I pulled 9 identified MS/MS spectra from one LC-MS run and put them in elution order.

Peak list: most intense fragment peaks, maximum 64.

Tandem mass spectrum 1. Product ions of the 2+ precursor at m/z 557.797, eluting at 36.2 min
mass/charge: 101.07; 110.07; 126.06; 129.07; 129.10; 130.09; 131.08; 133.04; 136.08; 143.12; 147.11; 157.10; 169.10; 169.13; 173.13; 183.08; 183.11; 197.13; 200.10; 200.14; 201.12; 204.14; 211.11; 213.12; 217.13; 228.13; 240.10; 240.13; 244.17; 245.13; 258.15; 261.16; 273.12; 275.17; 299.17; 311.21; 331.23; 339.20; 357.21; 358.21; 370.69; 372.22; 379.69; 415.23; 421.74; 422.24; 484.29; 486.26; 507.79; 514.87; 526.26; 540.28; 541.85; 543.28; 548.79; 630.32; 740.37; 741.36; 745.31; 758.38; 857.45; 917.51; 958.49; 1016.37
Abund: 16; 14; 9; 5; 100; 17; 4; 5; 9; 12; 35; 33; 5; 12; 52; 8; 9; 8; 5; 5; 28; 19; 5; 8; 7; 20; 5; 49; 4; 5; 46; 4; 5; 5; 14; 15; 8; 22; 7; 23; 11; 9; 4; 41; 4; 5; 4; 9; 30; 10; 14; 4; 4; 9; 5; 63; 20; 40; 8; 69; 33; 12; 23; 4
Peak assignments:
101.07 → imm Q
129.10 → a2
130.09 → y1-17
147.11 → y1
157.10 → b2
173.13 → int(VT-28)
183.11 → int(VT-18)
200.14 → int(VQ-28)
201.12 → int(VT)
204.14 → y2
228.13 → int(VQ)
240.13 → b3-18
258.15 → b3
261.16 → y3
339.20 → b4-18
357.21 → b4
358.21 → y4
370.69 → y8-18^2
379.69 → y8^2
415.23 → y5
526.26 → y6-17
543.28 → y6
548.79 → precursor-18^2
630.32 → y7
741.36 → y8-17
758.38 → y8
857.45 → y9
958.49 → y10
Candidate: GVTVQSQGPGGK
Estimated confidence: near certain
Alternative assignments: none found
Chemical formula: C46H79N15O17
Bond coverage: 10 of 11
Protein's organism: Homo sapiens
Neutral mass: 1113.579 Da
Residues whose order the peaks leave open: G1-V2

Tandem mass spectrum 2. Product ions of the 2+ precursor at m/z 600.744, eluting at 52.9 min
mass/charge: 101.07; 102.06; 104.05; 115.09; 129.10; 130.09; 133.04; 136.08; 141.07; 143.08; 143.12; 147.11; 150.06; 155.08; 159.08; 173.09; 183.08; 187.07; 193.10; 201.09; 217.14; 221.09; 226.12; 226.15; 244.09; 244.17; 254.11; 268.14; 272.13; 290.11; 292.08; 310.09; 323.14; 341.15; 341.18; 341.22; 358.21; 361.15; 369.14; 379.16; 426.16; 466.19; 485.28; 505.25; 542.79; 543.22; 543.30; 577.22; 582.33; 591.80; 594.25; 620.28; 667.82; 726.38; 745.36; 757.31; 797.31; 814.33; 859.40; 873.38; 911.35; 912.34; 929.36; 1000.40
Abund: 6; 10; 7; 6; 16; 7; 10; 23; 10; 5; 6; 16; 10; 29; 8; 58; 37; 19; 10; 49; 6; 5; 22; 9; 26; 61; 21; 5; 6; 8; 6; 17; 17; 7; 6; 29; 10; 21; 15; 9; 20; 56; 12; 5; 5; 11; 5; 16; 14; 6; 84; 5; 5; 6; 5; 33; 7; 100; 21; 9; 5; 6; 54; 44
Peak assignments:
101.07 → imm Q
102.06 → a1
104.05 → imm M
115.09 → int(AA-28)
133.04 → imm C(cam)
136.08 → imm Y
143.08 → int(AA)
150.06 → y1
159.08 → int(AD-28)
173.09 → a2
183.08 → b2-18
187.07 → int(AD)
193.10 → int(GY-28)
201.09 → b2
221.09 → int(GY)
244.09 → int(ADG)
254.11 → b3-18
272.13 → b3
292.08 → y2-18
310.09 → y2
369.14 → b4-18
379.16 → y5^2
426.16 → b5-18
466.19 → y3
505.25 → int(GYQR)
577.22 → y4-17
594.25 → y4
757.31 → y5
797.31 → y6-17
814.33 → y6
873.38 → b8-18
911.35 → y7-18
912.34 → y7-17
929.36 → y7
1000.40 → y8
Candidate: EAADGYQRC[Carbamidomethyl]M
Estimated confidence: near certain
Alternative assignments: none found
Chemical formula: C47H73N15O18S2
Bond coverage: 8 of 9
Protein's organism: Homo sapiens
Neutral mass: 1199.473 Da
Residues whose order the peaks leave open: E1-A2

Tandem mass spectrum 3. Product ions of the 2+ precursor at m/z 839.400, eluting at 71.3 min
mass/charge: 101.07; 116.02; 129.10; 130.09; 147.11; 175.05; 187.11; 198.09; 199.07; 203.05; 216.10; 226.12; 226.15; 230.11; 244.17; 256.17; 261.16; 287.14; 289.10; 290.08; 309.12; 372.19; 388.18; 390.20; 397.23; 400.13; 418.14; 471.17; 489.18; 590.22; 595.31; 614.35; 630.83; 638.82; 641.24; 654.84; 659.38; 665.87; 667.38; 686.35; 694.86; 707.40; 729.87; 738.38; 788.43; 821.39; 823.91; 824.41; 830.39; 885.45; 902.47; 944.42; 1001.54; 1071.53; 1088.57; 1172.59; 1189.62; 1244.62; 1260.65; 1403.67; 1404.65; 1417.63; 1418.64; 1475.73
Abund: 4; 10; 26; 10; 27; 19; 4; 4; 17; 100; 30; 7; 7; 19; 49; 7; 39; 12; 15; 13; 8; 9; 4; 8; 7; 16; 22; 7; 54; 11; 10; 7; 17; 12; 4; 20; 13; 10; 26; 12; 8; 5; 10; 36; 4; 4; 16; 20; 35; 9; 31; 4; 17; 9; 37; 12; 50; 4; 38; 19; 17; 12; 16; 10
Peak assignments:
101.07 → imm Q
129.10 → y1-18
130.09 → y1-17
147.11 → y1
175.05 → a1
187.11 → int(SV)
198.09 → int(SQ-18)
203.05 → b1
216.10 → int(SQ)
261.16 → y2
287.14 → int(SQA)
290.08 → b2
372.19 → y3-18
388.18 → int(SQAT)
390.20 → y3
400.13 → b3-18
418.14 → b3
471.17 → b4-18
489.18 → b4
590.22 → b5
595.31 → y10^2
630.83 → y11^2
659.38 → y5
686.35 → y12-17^2
694.86 → y12^2
729.87 → y13-17^2
738.38 → y13^2
788.43 → y6
830.39 → precursor-18^2
885.45 → y7-17
902.47 → y7
1001.54 → y8
1071.53 → y9-17
1088.57 → y9
1172.59 → y10-17
1189.62 → y10
1260.65 → y11
1417.63 → b12
1418.64 → b12 isotope
1475.73 → y13
Candidate: [Acetyl]-C[Carbamidomethyl]SQATSVNERIENK
Estimated confidence: near certain
Alternative assignments: none found
Chemical formula: C66H112N22O27S
Bond coverage: 12 of 13
Protein's organism: Homo sapiens
Neutral mass: 1676.785 Da
Residues whose order the peaks leave open: R10-I11

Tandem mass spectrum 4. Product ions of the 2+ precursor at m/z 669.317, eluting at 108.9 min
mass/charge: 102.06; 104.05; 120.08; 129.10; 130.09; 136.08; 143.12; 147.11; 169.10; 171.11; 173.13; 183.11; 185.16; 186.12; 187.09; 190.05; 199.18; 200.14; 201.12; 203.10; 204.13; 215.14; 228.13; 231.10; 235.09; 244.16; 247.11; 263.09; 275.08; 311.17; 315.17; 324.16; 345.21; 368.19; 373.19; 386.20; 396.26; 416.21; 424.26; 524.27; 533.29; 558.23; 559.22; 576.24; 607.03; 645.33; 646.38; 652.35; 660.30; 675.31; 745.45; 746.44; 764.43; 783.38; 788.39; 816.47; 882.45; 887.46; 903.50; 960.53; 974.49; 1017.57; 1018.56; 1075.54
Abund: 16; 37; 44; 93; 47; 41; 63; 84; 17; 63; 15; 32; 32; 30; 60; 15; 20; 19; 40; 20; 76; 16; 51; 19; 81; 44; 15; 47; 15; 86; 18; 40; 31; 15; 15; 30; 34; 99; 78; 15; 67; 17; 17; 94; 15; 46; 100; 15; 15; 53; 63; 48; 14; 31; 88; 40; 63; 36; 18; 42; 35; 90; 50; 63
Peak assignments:
104.05 → imm M
129.10 → y1-18
130.09 → y1-17
147.11 → y1
186.12 → y2-18
204.13 → y2
235.09 → a2
263.09 → b2
373.19 → int(LVC[Carbamidomethyl])
416.21 → y4
558.23 → y5-18
559.22 → y5-17
576.24 → y5
660.30 → precursor-18^2
675.31 → y6
788.39 → y7
887.46 → y8
974.49 → y9
1075.54 → y10
Candidate: MMTSVLVC[Carbamidomethyl]PDGK
Estimated confidence: near certain
Alternative assignments: none found
Chemical formula: C55H96N14O18S3
Bond coverage: 9 of 11
Protein's organism: Homo sapiens
Neutral mass: 1336.619 Da
Residues whose order the peaks leave open: P9-D10

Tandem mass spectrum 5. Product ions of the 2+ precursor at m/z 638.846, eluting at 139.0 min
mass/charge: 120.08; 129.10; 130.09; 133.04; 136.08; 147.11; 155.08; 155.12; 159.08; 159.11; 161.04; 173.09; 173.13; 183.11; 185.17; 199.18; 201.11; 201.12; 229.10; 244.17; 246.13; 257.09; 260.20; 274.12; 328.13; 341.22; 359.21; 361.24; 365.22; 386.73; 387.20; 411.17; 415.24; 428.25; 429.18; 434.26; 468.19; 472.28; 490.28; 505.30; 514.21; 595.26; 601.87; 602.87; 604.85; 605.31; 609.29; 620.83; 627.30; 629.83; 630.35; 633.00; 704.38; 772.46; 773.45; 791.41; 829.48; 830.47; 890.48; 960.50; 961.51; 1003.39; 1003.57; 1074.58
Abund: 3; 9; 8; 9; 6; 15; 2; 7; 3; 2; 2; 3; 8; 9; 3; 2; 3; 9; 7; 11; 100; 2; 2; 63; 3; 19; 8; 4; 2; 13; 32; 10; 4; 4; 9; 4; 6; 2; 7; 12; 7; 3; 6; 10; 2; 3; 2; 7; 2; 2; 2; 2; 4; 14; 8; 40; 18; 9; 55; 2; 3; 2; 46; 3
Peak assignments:
129.10 → y1-18
130.09 → y1-17
133.04 → a1
147.11 → y1
246.13 → a2
260.20 → y2
274.12 → b2
359.21 → a3
361.24 → y3
387.20 → b3
472.28 → y4-18
490.28 → y4
605.31 → y5
629.83 → precursor-18^2
704.38 → y6
791.41 → y7
890.48 → y8
1003.57 → y9
Candidate: C[Carbamidomethyl]LIVSVDETIK
Estimated confidence: near certain
Alternative assignments: none found
Chemical formula: C55H97N13O19S
Bond coverage: 9 of 10
Protein's organism: Homo sapiens
Neutral mass: 1275.677 Da
Residues whose order the peaks leave open: C1-L2

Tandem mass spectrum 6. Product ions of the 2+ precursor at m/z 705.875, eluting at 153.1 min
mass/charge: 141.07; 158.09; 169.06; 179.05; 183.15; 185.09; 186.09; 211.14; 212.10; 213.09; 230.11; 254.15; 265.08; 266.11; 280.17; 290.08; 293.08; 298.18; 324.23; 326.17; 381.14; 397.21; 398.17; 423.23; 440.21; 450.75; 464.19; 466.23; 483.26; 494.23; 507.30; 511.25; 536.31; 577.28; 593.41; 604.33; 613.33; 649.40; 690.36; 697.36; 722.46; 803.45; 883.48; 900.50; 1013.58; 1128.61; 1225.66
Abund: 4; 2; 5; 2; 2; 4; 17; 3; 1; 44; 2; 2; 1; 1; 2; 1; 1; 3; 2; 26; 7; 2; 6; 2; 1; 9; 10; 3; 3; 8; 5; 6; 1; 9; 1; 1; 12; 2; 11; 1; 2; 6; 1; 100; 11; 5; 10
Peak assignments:
158.09 → a2
169.06 → b2-17
179.05 → y1
183.15 → int(LP-28)
185.09 → int(PD-28)
186.09 → b2
211.14 → int(LP)
212.10 → int(NP)
213.09 → int(PD)
266.11 → b3-17
290.08 → y2-18
324.23 → int(LPI)
326.17 → int(PDL)
381.14 → b4-17
398.17 → b4
440.21 → int(NPDL)
450.75 → y7^2
464.19 → y3
483.26 → a5
494.23 → b5-17
507.30 → y8^2
511.25 → b5
536.31 → int(PDLPI)
577.28 → y4
593.41 → int(PILIR)
604.33 → y10-18^2
613.33 → y10^2
649.40 → int(PDLPIL)
690.36 → y5
697.36 → precursor-17^2
722.46 → int(PILIRE)
803.45 → y6
883.48 → y7-17
900.50 → y7
1013.58 → y8
1128.61 → y9
1225.66 → y10
Candidate: ANPDLPILIREC[Carbamidomethyl]
Estimated confidence: near certain
Alternative assignments: none found
Chemical formula: C61H103N17O19S
Bond coverage: 9 of 11
Protein's organism: Homo sapiens
Neutral mass: 1409.735 Da
Residues whose order the peaks leave open: A1-N2, R10-E11

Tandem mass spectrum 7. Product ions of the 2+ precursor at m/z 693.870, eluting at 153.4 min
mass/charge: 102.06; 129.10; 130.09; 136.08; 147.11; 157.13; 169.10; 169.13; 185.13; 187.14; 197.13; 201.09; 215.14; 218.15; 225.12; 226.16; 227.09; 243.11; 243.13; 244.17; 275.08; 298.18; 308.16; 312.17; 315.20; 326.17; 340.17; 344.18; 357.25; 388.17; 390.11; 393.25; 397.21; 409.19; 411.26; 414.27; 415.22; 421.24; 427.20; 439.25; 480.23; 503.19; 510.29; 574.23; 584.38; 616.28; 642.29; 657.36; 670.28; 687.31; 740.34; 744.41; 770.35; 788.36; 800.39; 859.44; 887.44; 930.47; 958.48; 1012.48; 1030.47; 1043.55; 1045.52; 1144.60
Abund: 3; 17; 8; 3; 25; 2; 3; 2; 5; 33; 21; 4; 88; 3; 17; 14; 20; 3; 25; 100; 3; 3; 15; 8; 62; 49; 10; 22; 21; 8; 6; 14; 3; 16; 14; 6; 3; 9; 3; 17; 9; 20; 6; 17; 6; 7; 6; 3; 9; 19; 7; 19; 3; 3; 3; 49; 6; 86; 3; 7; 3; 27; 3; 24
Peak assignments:
102.06 → a1
129.10 → y1-18
130.09 → y1-17
147.11 → y1
157.13 → int(LA-28)
185.13 → int(LA)
215.14 → a2
225.12 → b2-18
226.16 → y2-18
243.13 → b2
244.17 → y2
275.08 → int(C[Carbamidomethyl]N)
326.17 → b3-18
344.18 → b3
357.25 → y3
388.17 → int(C[Carbamidomethyl]NL)
390.11 → int(DC[Carbamidomethyl]N)
439.25 → b4-18
503.19 → int(DC[Carbamidomethyl]NL)
510.29 → b5-18
584.38 → y5
744.41 → y6
859.44 → y7
930.47 → y8
1012.48 → b9-18
1043.55 → y9
1144.60 → y10
Candidate: ELTLADC[Carbamidomethyl]NLLPK
Estimated confidence: near certain
Alternative assignments: none found
Chemical formula: C60H103N15O20S
Bond coverage: 9 of 11
Neutral mass: 1385.725 Da
Residues whose order the peaks leave open: E1-L2, N8-L9

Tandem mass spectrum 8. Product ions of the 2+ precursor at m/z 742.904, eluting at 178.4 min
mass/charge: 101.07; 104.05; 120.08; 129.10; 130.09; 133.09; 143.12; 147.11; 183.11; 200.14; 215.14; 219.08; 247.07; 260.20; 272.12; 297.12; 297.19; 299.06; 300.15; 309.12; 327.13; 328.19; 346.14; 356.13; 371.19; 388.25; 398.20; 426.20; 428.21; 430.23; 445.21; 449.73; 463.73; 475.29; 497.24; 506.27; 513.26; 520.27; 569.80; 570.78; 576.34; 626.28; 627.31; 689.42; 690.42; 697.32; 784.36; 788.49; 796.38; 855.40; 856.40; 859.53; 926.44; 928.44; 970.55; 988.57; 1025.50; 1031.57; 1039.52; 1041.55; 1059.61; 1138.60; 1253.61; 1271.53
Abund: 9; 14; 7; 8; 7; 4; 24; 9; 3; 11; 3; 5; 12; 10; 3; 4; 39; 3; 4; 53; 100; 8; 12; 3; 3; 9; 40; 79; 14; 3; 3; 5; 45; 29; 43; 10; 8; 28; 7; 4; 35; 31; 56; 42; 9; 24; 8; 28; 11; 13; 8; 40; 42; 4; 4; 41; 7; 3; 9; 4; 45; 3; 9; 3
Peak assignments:
101.07 → imm Q
129.10 → y1-18
130.09 → y1-17
147.11 → y1
215.14 → int(LT)
260.20 → y2
272.12 → int(AEA)
300.15 → int(VAE)
309.12 → b3-18
327.13 → b3
371.19 → int(VAEA)
388.25 → y3
398.20 → a4
426.20 → b4
430.23 → int(LTSQ)
475.29 → y4
497.24 → b5
576.34 → y5
626.28 → b6
689.42 → y6
697.32 → b7
788.49 → y7
796.38 → b8
859.53 → y8
970.55 → y9-18
988.57 → y9
1059.61 → y10
Candidate: [Gln->pyro-Glu]-QSQVAEAVLTSQLK
Estimated confidence: near certain
Alternative assignments: none found
Chemical formula: C64H109N17O23
Bond coverage: 11 of 13
Protein's organism: Homo sapiens
Neutral mass: 1483.793 Da
Residues whose order the peaks leave open: Q1-Q3

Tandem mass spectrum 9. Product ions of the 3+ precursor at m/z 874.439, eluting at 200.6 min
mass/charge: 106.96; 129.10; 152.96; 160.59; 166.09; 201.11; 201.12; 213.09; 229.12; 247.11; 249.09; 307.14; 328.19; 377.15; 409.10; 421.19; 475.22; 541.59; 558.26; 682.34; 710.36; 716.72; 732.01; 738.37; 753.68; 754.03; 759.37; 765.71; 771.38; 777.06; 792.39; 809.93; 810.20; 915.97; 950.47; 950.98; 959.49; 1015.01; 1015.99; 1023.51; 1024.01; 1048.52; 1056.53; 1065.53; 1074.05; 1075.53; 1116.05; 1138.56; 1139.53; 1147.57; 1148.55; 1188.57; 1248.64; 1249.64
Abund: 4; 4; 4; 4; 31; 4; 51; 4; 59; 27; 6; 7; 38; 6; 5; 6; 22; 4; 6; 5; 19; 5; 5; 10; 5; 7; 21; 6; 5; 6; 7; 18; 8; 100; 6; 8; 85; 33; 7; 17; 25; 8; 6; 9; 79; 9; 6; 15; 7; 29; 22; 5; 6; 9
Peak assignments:
129.10 → y1-18
201.12 → a2
213.09 → int(PD)
229.12 → b2
247.11 → int(VM[Oxidation])
249.09 → int(M[Oxidation]T)
307.14 → y2
328.19 → b3
377.15 → int(M[Oxidation]TQ)
421.19 → y3
475.22 → b4
558.26 → b5-18
809.93 → y15^2
915.97 → y17^2
950.47 → y18-18^2
950.98 → y18-17^2
959.49 → y18^2
1015.01 → y19-17^2
1023.51 → y19^2
1024.01 → y19^2 isotope
1048.52 → y9
1065.53 → y20-17^2
1074.05 → y20^2
1138.56 → y21-18^2
1147.57 → y21^2
1188.57 → y22-17^2
1248.64 → y11
1249.64 → y11 isotope
Candidate: DIVM[Oxidation]TQSPDSLAVSLGERATINC[Carbamidomethyl]K
Estimated confidence: very likely
Alternative assignments: none found
Chemical formula: C108H185N31O40S2
Bond coverage: 11 of 23
Protein's organism: Homo sapiens
Neutral mass: 2620.295 Da
Residues whose order the peaks leave open: D1-I2, P8-D9, S10-V13, S14-L15, G16-I21, C23-K24

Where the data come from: The sample derives from Homo sapiens. Fragmentation | HCD.